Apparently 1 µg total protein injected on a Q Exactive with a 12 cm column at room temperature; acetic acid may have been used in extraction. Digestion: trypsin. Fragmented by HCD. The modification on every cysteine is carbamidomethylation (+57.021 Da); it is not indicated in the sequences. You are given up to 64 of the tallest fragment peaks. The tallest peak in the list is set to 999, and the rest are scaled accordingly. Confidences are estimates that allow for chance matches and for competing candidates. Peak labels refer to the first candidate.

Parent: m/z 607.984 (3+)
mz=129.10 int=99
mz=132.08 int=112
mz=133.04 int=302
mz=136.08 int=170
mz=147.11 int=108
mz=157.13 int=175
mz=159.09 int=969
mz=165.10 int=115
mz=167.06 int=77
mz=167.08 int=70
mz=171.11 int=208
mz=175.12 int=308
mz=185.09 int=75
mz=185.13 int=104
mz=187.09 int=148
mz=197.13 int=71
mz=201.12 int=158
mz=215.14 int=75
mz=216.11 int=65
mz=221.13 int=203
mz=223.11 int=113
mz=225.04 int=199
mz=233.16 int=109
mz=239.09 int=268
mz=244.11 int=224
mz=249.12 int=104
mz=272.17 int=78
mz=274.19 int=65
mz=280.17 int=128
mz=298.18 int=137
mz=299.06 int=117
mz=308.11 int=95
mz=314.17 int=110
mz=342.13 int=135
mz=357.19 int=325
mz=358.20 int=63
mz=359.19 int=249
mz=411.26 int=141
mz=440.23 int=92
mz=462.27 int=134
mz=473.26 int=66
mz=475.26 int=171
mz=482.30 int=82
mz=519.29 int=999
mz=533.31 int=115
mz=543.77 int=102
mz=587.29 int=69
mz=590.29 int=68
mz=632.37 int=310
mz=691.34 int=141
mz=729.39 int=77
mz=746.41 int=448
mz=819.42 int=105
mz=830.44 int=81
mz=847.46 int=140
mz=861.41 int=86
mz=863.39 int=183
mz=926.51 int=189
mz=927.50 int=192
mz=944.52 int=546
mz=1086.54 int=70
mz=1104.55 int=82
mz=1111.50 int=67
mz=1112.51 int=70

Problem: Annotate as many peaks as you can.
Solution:
y1 175.12
y2 274.19
y4 462.27
y5 519.29
y6 632.37
y7 746.41
y8 847.46
y9 944.52
y10 1104.55
b2 171.11
b3 357.19
y3-NH3 358.20
y7-NH3 729.39
y8-NH3 830.44
y9-H2O 926.51
y9-NH3 927.50
y10-H2O 1086.54
y10-H2O²⁺ 543.77
internal LT-H2O 197.13
internal TV 201.12
internal LT 215.14
internal GW-CO 216.11
internal TF-CO 221.13
internal GW 244.11
internal TF 249.12
internal FC 308.11
internal LGST 359.19
imm(C(cam)) 133.04
imm(W) 159.09

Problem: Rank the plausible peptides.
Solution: LGWLTFCPTNLGSTVR
ID confidence: secure
Other candidates: none found